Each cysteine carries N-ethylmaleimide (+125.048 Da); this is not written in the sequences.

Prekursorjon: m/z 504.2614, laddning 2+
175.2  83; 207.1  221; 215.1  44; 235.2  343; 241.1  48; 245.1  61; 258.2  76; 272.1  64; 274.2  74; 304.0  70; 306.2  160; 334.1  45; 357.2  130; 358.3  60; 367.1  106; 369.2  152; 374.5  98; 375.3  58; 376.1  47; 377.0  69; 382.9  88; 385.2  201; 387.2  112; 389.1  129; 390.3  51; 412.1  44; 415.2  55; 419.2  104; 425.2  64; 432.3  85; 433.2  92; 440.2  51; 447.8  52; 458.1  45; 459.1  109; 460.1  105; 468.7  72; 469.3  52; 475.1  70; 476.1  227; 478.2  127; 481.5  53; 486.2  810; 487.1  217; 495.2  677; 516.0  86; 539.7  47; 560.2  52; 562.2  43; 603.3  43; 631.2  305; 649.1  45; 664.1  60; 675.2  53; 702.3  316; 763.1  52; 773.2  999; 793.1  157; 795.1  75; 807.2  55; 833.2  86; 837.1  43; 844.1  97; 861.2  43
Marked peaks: 175.2 (y1) | 207.1 (a2) | 235.2 (b2) | 274.2 (y2) | 306.2 (b3) | 369.2 (y3-18) | 377.0 (b4) | 387.2 (y3) | 495.2 (precursor-18^2) | 516.0 (y4) | 631.2 (y5) | 702.3 (y6) | 773.2 (y7) | 833.2 (b8) | 844.1 (y8)
ID: YAAADEIVR
Confidence: very high
Alternatives: none
Theoretical neutral mass: 1006.5084 Da | Intensity explained: 45% | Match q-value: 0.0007 | Residues the ladder does not order: none

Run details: Enzyme used for proteolysis: trypsin. Acquisition: CID on Orbitrap Fusion Lumos. The fragment scans are low resolution (about ±0.5 m/z).